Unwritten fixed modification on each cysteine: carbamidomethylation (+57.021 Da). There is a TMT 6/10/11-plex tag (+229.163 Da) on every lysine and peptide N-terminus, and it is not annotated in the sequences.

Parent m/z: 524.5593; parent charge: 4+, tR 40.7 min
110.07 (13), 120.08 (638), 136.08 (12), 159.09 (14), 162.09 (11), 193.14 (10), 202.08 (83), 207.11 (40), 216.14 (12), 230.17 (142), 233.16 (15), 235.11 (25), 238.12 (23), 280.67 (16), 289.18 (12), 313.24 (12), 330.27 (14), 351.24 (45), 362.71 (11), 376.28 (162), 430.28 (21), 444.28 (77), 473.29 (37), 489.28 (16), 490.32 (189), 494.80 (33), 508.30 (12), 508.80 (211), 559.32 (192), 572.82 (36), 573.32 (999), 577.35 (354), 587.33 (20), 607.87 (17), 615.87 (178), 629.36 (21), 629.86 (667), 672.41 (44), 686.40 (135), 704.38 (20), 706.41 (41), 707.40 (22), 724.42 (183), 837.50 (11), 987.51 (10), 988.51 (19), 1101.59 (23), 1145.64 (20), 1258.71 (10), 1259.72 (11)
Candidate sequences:
#1 NKWEELIFSNK | 0.99
PTMs: only the fixed ones; Calculated mass: 2094.2082 Da; Precursor error: -0.1 ppm; Bond coverage: 9 of 10; Neutral mass: 2094.208 Da
Peak annotations: Imm-F = 120.08 | Imm-W = 159.09 | int(FS-CO) = 207.11 | tag ion = 230.17 | int(FS) = 235.11 | y3-NH3^2 = 280.67 | y3^2 = 289.18 | b2^2 = 351.24 | y4^2 = 362.71 | y1 = 376.28 | b3^2 = 444.28 | y2-NH3 = 473.29 | y2 = 490.32 | b4^2 = 508.80 | b5^2 = 573.32 | y3 = 577.35 | b6^2 = 629.86 | b7^2 = 686.40 | y4-H2O = 706.41 | y4-NH3 = 707.40 | y4 = 724.42 | y5 = 837.50 | b5 = 1145.64 | b6 = 1258.71 | b6 13C = 1259.72

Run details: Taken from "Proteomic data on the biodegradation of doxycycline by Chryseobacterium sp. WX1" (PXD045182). The sample is from Chryseobacterium sp. P567. Sample conditions: strain: WX1; material: cells; time: 24 h; medium: doxycycline degradation medium. Peptides were generated by digestion with trypsin. The measurements used Orbitrap Exploris 480 as the mass spectrometer and HCD for fragmentation.